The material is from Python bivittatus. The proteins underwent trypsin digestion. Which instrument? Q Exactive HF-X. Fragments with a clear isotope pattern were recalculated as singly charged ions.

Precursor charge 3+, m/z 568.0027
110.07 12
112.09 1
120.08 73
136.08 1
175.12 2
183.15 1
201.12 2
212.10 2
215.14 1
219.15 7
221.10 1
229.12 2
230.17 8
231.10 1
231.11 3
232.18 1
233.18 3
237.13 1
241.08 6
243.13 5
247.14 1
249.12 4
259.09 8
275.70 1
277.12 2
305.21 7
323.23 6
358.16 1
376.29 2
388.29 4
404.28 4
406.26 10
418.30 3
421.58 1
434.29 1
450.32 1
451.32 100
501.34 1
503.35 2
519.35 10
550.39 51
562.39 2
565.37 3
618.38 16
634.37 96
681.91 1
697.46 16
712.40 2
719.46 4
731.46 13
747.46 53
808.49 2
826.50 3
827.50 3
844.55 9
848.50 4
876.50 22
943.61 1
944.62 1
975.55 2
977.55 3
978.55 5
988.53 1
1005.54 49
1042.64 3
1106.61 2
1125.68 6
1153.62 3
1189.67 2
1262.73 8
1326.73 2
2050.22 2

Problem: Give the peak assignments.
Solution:
- y1, 451.32
- y2, 550.39
- y2^2, 275.70
- y3, 697.46
- y4, 826.50
- b1, 406.26
- b2, 519.35
- b3, 634.37
- b4, 747.46
- b5, 876.50
- b6, 1005.54
- y1-17, 434.29
- y4-18, 808.49
- b2-18, 501.34
- a4, 719.46
- a5, 848.50
- a6, 977.55
- int LD-28, 201.12
- int LE-28, 215.14
- int FV-28, 219.15
- int LD, 229.12
- int EE-28, 231.10
- int EE-18, 241.08
- int LE, 243.13
- int FV, 247.14
- int EF-28, 249.12
- int EE, 259.09
- int EF, 277.12
- int DLE, 358.16
- imm F, 120.08
- tag ion, 305.21

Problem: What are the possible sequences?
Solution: [TMTpro]-TLDLEEFVK[TMTpro]
Chance of being right: 0.99

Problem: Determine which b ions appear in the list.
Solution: b1, b2, b3, b4, b5 and b6.

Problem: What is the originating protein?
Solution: Calcyphosin (CAPS, A0A9F2QZQ2), residues 41 to 49.

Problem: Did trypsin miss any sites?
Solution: None.

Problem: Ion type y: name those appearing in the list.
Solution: y1, y2, y3 and y4.